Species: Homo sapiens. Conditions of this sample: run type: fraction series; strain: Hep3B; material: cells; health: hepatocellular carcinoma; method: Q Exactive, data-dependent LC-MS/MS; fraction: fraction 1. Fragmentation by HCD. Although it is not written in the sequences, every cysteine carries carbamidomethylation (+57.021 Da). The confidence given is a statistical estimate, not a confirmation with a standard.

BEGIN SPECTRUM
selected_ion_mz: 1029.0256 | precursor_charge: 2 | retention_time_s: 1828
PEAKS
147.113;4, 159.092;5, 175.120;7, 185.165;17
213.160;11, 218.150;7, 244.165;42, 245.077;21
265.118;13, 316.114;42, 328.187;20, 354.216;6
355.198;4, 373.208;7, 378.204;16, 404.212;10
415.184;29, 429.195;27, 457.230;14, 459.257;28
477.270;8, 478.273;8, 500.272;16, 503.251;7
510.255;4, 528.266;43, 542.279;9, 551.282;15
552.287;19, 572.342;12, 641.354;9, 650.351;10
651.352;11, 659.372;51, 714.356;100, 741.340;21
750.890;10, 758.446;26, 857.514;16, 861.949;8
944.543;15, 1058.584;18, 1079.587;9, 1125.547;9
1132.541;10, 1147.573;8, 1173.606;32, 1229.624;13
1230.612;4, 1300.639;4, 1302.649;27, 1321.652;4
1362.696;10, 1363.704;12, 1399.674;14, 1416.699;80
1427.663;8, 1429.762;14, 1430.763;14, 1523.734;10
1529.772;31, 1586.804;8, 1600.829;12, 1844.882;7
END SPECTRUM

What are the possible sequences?
IVDEAINEDNSVVSLSQPK
Assignment confidence: 99%

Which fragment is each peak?
  1416.70 y13
  659.37 y6
  528.27 b5
  244.17 y2
  316.11 internal-DEA
  1173.61 y11
  1529.77 y14
  415.18 internal-VDEA
  459.26 y4
  1302.65 y12
  758.45 y7
  245.08 internal-DE
  328.19 b3
  1058.58 y10
  185.17 a2
  500.27 a5
  857.51 y8
  944.54 y9
  1399.67 y13-NH3
  457.23 b4
  572.34 y5
  1600.83 y15
  213.16 b2
  641.35 b6
  1844.88 y17
  373.21 internal-SVVS
  354.22 y3-H2O
  147.11 y1
  355.20 y3-NH3
  510.26 b5-H2O

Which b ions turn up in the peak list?
b2, b3, b4, b5 and b6.

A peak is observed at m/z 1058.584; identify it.
You are looking at y10 at m/z 1058.584, which corresponds to the last 10 residues (NSVVSLSQPK), charge 1+.

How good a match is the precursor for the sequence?
The error is +2.0 ppm, given a calculated m/z of 1029.0235.